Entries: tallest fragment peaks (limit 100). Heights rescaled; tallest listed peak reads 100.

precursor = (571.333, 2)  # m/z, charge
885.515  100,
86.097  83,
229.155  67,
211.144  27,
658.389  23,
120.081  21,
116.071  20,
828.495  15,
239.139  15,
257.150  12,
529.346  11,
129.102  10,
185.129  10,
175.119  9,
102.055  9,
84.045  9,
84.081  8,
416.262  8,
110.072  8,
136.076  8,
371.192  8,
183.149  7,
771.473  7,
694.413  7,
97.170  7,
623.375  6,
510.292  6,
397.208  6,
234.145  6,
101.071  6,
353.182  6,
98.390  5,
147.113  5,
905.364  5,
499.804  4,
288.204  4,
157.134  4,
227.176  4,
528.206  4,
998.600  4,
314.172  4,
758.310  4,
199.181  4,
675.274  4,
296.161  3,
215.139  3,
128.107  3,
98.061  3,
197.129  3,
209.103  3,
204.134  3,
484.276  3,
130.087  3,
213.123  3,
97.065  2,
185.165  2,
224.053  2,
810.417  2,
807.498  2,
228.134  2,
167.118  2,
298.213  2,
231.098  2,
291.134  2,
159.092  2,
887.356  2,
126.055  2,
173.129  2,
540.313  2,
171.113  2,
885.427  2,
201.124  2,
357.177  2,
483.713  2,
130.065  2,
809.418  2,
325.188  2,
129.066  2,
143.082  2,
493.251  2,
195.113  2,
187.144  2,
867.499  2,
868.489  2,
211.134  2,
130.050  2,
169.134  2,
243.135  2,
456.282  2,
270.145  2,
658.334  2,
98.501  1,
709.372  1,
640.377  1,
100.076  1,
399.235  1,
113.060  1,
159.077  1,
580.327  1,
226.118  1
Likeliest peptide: [+42.0106]-TLGGLEIQLR [moderate, 70%]
Neutral mass: 1140.651 Da
Peak identities: 885.52 y8, 86.10 imm L/I, 229.16 a2, 658.39 y5, 116.07 a1, 828.50 y7, 239.14 b2-H2O, 257.15 b2, 529.35 y4, 175.12 y1, 102.06 imm E, 84.05 imm E-H2O, 416.26 y3, 371.19 b4, 771.47 y6, 101.07 imm Q, 353.18 b4-H2O, 499.80 y9++, 288.20 y2, 998.60 y9, 314.17 b3, 296.16 b3-H2O, 215.14 int LE-CO, 484.28 b5, 228.13 int LGG, 171.11 int LG, 357.18 int GGLE, 867.50 y8-H2O, 868.49 y8-NH3, 243.14 int LE, 456.28 a5, 640.38 y5-H2O, 399.24 y3-NH3

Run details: Organism(s): Drosophila melanogaster. Sample details: strain: S2R+; material: cells; genotype: control knockdown (lacZ dsRNA). The protease here was trypsin. The instrument was Q Exactive Plus, and the fragmentation method was HCD.